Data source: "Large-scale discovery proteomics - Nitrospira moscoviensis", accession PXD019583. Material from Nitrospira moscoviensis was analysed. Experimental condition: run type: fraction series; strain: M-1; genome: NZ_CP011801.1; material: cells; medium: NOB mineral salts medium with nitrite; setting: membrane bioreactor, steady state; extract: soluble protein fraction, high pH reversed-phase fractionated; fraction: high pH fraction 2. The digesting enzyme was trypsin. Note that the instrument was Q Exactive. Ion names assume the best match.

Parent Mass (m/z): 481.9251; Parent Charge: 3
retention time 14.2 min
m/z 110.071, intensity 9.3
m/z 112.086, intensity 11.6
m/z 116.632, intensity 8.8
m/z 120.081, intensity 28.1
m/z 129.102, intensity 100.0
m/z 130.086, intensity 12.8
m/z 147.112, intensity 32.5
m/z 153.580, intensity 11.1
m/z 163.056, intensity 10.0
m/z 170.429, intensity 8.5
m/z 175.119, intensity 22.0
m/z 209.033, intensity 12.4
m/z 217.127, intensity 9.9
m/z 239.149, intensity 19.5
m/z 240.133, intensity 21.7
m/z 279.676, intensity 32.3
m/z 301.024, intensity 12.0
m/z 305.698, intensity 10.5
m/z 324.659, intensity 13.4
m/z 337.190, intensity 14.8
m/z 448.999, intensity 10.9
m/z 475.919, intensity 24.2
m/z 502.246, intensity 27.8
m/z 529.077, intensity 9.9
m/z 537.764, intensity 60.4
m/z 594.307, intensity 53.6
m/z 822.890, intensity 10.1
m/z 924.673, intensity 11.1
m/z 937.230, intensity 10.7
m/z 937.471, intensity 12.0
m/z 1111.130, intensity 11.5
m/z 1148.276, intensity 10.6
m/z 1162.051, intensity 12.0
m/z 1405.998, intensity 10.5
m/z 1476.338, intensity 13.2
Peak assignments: 112.09 -> Imm-R-NH3, 120.08 -> b2-H2O^2, 175.12 -> y1, 239.15 -> b2-H2O, 240.13 -> b2-NH3, 279.68 -> y4^2, 337.19 -> y5^2, 475.92 -> p-H2O^3, 502.25 -> y8^2, 537.76 -> y9^2, 594.31 -> y10^2
Top candidate: QKLASQDDLNRR, 0.99
PTMs: none
Formula: C58H102N22O21
Theoretical neutral mass: 1442.7590 Da
Mass error: -3.8 ppm
Explained intensity: 46%
Bonds covered: 6 of 11
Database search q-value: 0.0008
Protein's organism: Nitrospira moscoviensis
Neutral mass: 1442.753 Da
Residues the ladder does not order: Q1-K2, S5-D7, L9-R11